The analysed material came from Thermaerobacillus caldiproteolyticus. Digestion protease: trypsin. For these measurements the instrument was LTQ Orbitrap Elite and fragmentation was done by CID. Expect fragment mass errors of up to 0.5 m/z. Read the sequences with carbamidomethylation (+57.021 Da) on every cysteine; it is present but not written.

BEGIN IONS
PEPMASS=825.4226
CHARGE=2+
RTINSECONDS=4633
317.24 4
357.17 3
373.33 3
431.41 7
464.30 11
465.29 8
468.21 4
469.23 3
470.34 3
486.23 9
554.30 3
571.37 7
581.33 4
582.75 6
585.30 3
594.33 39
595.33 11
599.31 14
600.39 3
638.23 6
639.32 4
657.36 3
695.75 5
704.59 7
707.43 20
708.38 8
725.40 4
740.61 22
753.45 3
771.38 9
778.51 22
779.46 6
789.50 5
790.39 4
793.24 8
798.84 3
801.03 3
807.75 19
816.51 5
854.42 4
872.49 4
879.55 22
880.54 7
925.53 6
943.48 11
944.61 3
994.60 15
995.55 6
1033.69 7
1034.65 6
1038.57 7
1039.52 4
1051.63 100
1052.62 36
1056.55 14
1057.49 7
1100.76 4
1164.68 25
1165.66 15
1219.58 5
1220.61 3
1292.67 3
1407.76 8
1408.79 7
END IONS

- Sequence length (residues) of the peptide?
  It has 15 residues.

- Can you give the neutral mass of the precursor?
  (m/z − 1.00728) × 2 = 1648.831 Da.

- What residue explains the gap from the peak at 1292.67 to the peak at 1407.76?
  The gap comes to 115.09. The residue that fits is aspartate (D), residue mass 115.03.

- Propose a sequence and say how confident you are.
  IEDQLGDTAIYNGIK
Certainty: 99%

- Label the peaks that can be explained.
  y3 at 317.24, b4-H2O at 468.21, b4 at 486.23, a5 at 571.37, b5-H2O at 581.33, y5 at 594.33, y5 M+1 at 595.33, b5 at 599.31, b5 M+1 at 600.39, y13^2 at 704.59, y6 at 707.43, y6 M+1 at 708.38, b7-H2O at 753.45, b7 at 771.38, y7 at 778.51, y7 M+1 at 779.46, precursor-H2O^2 at 816.51, b8-H2O at 854.42, b8 at 872.49, y8 at 879.55, y8 M+1 at 880.54, b9-H2O at 925.53, b9 at 943.48, b9 M+1 at 944.61, y9 at 994.60, y9 M+1 at 995.55, b10-H2O at 1038.57, y10 at 1051.63, y10 M+1 at 1052.62, b10 at 1056.55, b10 M+1 at 1057.49, y11 at 1164.68, y11 M+1 at 1165.66, b11 at 1219.58, b11 M+1 at 1220.61, y12 at 1292.67, y13 at 1407.76, y13 M+1 at 1408.79

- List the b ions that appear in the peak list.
  b4, b5, b7, b8, b9, b10 and b11.

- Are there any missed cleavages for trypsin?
  No site was missed.